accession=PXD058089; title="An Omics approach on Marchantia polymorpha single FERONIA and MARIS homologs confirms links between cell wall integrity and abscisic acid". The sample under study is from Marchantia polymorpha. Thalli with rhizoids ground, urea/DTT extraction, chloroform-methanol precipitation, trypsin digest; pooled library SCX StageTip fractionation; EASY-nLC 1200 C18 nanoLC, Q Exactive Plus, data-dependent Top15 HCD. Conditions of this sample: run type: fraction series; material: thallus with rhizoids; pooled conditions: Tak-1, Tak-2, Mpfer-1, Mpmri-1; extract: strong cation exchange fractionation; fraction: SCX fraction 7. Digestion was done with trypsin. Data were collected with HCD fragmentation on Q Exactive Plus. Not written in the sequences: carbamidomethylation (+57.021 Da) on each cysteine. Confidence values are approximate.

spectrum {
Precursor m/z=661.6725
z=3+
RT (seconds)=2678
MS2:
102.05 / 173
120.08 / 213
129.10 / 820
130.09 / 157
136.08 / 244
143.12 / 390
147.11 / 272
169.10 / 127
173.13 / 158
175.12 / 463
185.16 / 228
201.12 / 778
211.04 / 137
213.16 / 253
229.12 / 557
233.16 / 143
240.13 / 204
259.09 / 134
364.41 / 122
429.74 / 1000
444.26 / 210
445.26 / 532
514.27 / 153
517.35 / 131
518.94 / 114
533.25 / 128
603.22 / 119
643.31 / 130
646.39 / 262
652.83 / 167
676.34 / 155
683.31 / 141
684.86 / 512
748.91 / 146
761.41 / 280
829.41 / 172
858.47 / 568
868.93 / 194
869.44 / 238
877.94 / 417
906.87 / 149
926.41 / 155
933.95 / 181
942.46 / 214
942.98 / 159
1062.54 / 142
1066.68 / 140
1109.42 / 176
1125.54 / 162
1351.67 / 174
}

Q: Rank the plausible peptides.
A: VEEEKPALDNPDEITKR (very high)

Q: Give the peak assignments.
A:
* 175.12 = y1 +R
* 517.35 = y4 +ITK
* 646.39 = y5 +E
* 761.41 = y6 +D
* 858.47 = y7 +P
* 429.74 = y7²⁺
* 684.86 = y12²⁺
* 748.91 = y13²⁺ +K
* 877.94 = y15²⁺ +EE
* 942.46 = y16²⁺ +E
* 229.12 = b2 +VE
* 1125.54 = b10
* 1351.67 = y12-NH3
* 676.34 = y12-NH3²⁺
* 869.44 = y15-NH3²⁺
* 933.95 = y16-NH3²⁺
* 201.12 = a2
* 169.10 = internal-PA
* 259.09 = internal-EE
* 102.05 = E immonium

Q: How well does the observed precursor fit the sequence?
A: The calculated m/z comes out at 661.6725, for an error of 0.0 ppm.

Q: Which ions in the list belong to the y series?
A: y1, y4, y5, y6, y7, y12, y13, y15 and y16.